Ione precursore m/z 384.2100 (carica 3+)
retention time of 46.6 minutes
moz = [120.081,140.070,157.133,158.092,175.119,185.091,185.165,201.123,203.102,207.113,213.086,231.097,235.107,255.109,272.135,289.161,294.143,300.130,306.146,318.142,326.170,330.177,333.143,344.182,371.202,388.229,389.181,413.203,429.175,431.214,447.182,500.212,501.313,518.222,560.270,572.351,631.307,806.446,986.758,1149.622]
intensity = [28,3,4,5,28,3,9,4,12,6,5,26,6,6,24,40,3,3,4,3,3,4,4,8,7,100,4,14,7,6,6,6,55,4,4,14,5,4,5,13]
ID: TELSFALVNR via the M+1 peak (0.90)
Modifications: none
Formula: C51H84N14O16
Calculated mass: 1148.6190 Da
Share of listed intensity explained: 85%
Bonds covered: 8 of 9
Protein: Bis(5'-adenosyl)-triphosphatase (FHIT, P49789)
Protein positions: 19-28
Species: Homo sapiens
Stretches of unproven order: T1-E2
What each peak is: 175.12 = y1 | 289.16 = y2 | 388.23 = y3 | 501.31 = y4 | 572.35 = y5 | 806.45 = y7 | 231.10 = b2 | 344.18 = b3 | 431.21 = b4 | 158.09 = y1-17 | 272.14 = y2-17 | 371.20 = y3-17 | 213.09 = b2-18 | 326.17 = b3-18 | 413.20 = b4-18 | 560.27 = b5-18 | 631.31 = b6-18 | 203.10 = a2 | 1149.62 = prec | 201.12 = internal-LS | 207.11 = internal-SF-28 | 235.11 = internal-SF | 306.15 = internal-SFA | 120.08 = immonium F

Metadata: Sample origin: Homo sapiens. For digestion, trypsin was used. The fragmentation method was HCD.